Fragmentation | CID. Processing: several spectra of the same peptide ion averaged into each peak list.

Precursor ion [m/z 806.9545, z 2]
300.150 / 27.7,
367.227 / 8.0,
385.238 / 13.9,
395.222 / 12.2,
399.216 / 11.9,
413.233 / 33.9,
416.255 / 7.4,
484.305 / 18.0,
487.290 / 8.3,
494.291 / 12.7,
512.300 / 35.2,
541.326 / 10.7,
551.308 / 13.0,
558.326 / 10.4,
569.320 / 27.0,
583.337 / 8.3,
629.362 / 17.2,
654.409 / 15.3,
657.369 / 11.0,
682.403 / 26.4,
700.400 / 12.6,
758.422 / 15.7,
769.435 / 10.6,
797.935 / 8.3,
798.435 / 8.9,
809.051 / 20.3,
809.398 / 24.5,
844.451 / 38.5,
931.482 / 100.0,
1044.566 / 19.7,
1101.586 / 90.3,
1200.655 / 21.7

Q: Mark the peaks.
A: 416.26: y4, 487.29: y5 +A, 558.33: y6 +A, 629.36: y7 +A, 700.40: y8 +A, 844.45: y10 +SG, 931.48: y11 +S, 1044.57: y12 +I, 1101.59: y13 +G, 1200.66: y14 +V, 657.37: y15^2 +L, 300.15: b3 +EGL, 413.23: b4 +L, 512.30: b5 +V, 569.32: b6 +G, 682.40: b7 +I, 769.44: b8 +S, 395.22: b4-H2O, 494.29: b5-H2O, 385.24: a4, 484.31: a5, 541.33: a6, 654.41: a7, 797.94: p-H2O^2, 798.44: p-NH3^2

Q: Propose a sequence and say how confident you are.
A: EGLLVGISSGAAAAAAVR
Confidence: 0.99
Alternatives: none found

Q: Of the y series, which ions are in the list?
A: y4, y5, y6, y7, y8, y10, y11, y12, y13, y14 and y15.

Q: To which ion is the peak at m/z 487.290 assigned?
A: The ion y5 gives the peak at m/z 487.290; it corresponds to the last 5 residues (AAAVR), charge 1+.

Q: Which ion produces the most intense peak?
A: m/z 931.482 is due to y11, that is, the last 11 residues (SSGAAAAAAVR), charge 1+.